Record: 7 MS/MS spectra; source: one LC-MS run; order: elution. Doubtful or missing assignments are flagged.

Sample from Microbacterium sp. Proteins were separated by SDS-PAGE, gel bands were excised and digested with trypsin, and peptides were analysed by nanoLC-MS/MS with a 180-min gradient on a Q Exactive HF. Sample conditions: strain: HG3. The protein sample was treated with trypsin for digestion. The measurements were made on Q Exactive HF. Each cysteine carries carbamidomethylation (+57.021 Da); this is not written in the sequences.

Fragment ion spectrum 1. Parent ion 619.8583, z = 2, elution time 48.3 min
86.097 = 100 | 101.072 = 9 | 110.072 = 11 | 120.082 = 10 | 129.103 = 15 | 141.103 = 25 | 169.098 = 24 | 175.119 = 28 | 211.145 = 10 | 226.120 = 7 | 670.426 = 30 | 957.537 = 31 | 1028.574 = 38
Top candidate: IPAGTEPTLALR (prob. 90%)
Modifications: none
Calculated mass: 1237.7030 Da
Order taken from the database: I1-P2, G4-E6, P7-L11
Peaks accounted for:
ion	m/z
immonium L/I	86.097
int. PA-CO	141.103
int. PA	169.098
y1	175.119
b2	211.145
int. PAG	226.120
y6	670.426
y9	957.537
y10	1028.574

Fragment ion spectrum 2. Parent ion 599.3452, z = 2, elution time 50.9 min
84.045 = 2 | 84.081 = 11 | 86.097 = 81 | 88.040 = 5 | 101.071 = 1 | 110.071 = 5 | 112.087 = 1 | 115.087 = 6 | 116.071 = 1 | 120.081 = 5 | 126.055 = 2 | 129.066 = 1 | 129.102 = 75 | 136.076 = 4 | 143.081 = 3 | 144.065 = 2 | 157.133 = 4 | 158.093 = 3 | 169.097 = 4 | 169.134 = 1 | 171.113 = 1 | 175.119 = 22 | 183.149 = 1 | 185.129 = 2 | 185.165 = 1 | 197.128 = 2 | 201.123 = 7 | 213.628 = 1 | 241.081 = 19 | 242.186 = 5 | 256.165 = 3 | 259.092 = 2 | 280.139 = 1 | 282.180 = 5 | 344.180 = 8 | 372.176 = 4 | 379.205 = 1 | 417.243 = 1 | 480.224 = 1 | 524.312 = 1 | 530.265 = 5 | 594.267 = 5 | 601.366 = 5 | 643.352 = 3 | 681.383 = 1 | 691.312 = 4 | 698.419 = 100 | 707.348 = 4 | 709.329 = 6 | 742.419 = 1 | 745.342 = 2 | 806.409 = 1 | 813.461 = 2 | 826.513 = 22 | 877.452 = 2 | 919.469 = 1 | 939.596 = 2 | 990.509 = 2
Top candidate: (ac)-TDIKPALIER (prob. 99%)
Modifications: acetylation on the N-terminus
Calculated mass: 1196.6765 Da
Order taken from the database: A6-L7, I8-E9
Peaks accounted for:
ion	m/z
immonium E-H2O	84.045
immonium K-NH3	84.081
immonium L/I	86.097
immonium D	88.040
immonium R-NH3	112.087
a1	116.071
b1	144.065
int. AL-CO	157.133
y1-NH3	158.093
int. PA	169.097
y1	175.119
int. AL	185.129
b2-H2O	241.081
int. IK	242.186
b2	259.092
int. PAL	282.180
a3	344.180
b3	372.176
y3	417.243
y5	601.366
y6	698.419
y7	826.513
y8	939.596
Likely also present: AAHVADGSPLAVLNASM(ox)R [z=3] - b2 143.081, b3 280.139, y4 480.224, y5 594.267, y6 707.348, b8 709.329, y8 877.452

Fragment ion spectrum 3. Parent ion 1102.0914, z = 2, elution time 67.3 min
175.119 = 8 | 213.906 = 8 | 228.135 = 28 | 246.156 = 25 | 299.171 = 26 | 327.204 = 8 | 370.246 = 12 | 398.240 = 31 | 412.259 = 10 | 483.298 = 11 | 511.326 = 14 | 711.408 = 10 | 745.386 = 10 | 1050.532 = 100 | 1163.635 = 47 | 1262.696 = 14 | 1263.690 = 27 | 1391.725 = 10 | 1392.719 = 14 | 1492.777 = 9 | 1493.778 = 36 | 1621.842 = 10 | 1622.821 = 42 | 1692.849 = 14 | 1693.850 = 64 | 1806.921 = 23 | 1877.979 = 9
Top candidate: AGVVALAETEVLPAHGEAIEAR (prob. 99%)
Modifications: none
Calculated mass: 2202.1644 Da
Order taken from the database: A1-V3, P13-H15, G16-E20
Peaks accounted for:
ion	m/z
y1	175.119
b3	228.135
y2	246.156
b4	327.204
a5	370.246
b5	398.240
b6	511.326
b8	711.408
y7	745.386
y10	1050.532
y11	1163.635
y12	1262.696
y13	1391.725
y13 isotope	1392.719
y14	1492.777
y15	1621.842
y16	1692.849

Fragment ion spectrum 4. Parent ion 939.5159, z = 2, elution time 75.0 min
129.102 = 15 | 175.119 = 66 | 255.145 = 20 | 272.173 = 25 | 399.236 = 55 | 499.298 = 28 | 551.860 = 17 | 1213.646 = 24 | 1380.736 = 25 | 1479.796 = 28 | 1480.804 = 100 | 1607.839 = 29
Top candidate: IERPAVGEWLVEAGVPR (prob. 90%)
Modifications: none
Calculated mass: 1877.0159 Da
Order taken from the database: I1-R3, P4-E12, A13-V15
Peaks accounted for:
ion	m/z
y1	175.119
y2-NH3	255.145
y2	272.173
b3	399.236
y5	499.298
y14	1479.796

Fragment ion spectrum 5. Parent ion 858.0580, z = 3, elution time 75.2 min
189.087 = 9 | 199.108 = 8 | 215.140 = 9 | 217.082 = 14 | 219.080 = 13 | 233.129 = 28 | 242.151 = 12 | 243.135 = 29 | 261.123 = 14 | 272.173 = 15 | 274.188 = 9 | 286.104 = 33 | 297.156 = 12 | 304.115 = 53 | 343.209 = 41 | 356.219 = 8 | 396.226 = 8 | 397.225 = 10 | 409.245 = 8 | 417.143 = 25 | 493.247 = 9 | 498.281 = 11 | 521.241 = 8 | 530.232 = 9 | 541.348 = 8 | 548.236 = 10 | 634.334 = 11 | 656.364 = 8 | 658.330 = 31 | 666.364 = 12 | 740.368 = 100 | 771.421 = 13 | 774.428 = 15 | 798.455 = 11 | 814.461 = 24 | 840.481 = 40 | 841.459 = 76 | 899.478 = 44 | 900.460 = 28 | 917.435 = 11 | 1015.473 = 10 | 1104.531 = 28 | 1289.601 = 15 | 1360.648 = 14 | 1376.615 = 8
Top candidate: SESMLQPPYYLTM(ox)QM(ox)PGQDAPR (prob. 90%)
Modifications: oxidation on M13 and oxidation on M15
Calculated mass: 2571.1444 Da
Order taken from the database: S1-E2, M4-L5, Q6-Y10, L11-M13, Q14-M15, P16-D19, P21-R22
Peaks accounted for:
ion	m/z
a2	189.087
b2	217.082
y2	272.173
b3-H2O	286.104
b3	304.115
y3	343.209
b4-H2O	417.143
int. PPYY	521.241
b5-H2O	530.232
b5	548.236
y7	740.368
y9	1015.473
y12	1376.615

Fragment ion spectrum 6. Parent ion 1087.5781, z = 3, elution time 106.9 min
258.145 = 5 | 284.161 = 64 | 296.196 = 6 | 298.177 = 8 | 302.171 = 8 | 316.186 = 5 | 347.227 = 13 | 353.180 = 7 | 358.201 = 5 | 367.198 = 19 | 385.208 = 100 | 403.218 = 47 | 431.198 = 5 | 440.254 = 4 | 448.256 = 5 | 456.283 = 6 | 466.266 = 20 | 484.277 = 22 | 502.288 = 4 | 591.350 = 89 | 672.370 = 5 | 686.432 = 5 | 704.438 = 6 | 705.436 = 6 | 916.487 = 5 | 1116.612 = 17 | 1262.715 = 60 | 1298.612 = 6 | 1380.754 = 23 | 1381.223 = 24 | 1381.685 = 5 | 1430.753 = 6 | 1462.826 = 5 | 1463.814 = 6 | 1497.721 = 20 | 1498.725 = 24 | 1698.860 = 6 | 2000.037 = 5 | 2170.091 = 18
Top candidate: STLTVGSTDYEIFRIDTVPGFEKLPFSLK (prob. 90%)
Modifications: none
Calculated mass: 3259.7016 Da
Order taken from the database: S1-L3, G6-D16, T17-V18, P19-K23, P25-F26, S27-K29
Peaks accounted for:
ion	m/z
int. EK	258.145
b3-H2O	284.161
int. TVP	298.177
b3	302.171
int. TLT	316.186
y3	347.227
b4-H2O	385.208
b4	403.218
b5-H2O	484.277
b5	502.288
y5	591.350
int. PGFEKL	672.370
y6	704.438
y11	1262.715
y13	1462.826

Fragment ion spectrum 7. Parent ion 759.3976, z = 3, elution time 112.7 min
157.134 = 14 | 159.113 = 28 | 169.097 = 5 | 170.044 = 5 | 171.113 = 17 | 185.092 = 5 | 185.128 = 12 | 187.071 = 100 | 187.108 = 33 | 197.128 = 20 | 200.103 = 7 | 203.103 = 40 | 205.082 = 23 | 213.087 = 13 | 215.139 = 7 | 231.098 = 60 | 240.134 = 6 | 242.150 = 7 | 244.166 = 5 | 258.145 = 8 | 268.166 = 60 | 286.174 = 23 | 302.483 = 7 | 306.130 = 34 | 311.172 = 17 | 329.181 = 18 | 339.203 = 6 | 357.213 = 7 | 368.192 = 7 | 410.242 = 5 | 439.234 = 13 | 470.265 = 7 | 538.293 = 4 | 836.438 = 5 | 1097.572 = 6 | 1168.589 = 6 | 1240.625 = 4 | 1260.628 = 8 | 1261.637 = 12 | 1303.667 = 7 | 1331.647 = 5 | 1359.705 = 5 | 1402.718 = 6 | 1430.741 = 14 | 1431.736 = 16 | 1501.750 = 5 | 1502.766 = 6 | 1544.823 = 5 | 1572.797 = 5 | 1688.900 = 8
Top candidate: VSVAAGALDGLLDRDAYVALTEG (prob. 60%)
Peaks accounted for:
ion	m/z
int. AL-CO	157.134
a2	159.113
b2-H2O	169.097
int. VA	171.113
int. AL	185.128
y2-H2O	187.071
b2	187.108
int. LT-H2O	197.128
int. AAG	200.103
int. TE-CO	203.103
y2	205.082
int. TE-H2O	213.087
int. LT	215.139
int. TE	231.098
int. SVA-H2O	240.134
int. VAA	242.150
int. SVA	258.145
b3-H2O	268.166
b3	286.174
y3	306.130
int. SVAA	329.181
b4-H2O	339.203
b4	357.213
b5-H2O	410.242
b7-H2O	538.293